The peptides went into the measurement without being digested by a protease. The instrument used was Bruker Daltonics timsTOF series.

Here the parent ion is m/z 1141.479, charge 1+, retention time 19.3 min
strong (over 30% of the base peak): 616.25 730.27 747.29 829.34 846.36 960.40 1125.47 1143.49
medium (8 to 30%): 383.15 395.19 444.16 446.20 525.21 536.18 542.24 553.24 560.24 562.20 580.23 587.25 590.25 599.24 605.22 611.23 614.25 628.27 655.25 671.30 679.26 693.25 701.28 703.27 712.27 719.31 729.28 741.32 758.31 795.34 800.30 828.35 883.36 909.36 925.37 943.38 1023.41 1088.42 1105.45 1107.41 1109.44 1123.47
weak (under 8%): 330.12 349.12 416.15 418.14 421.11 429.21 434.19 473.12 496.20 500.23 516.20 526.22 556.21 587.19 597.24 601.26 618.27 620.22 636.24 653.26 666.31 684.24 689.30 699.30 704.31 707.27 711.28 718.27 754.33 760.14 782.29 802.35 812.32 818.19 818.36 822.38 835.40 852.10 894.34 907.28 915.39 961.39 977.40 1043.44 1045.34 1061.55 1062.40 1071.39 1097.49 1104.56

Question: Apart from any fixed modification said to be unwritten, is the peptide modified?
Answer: No modification to report.

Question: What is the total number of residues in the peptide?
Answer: 10 amino acid residues.

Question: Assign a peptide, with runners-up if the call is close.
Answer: EEAANTMVNY (prob. 99%)

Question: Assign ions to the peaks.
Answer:
395.19 → y3
526.22 → y4
741.32 → y6
616.25 → b6
747.29 → b7
846.36 → b8
960.40 → b9
795.34 → y7-NH3
729.28 → b7-H2O
730.27 → b7-NH3
828.35 → b8-H2O
829.34 → b8-NH3
943.38 → b9-NH3
818.36 → a8
1123.47 → precursor-H2O
446.20 → internal NTMV
961.39 → b9 iso1

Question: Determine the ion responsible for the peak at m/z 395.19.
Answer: You are looking at y3 at m/z 395.19, which corresponds to the last 3 residues (VNY), charge 1+.

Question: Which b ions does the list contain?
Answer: b6, b7, b8 and b9.

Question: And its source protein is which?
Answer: Polypyrimidine tract-binding protein 1 (PTBP1, P26599), residues 104 to 113.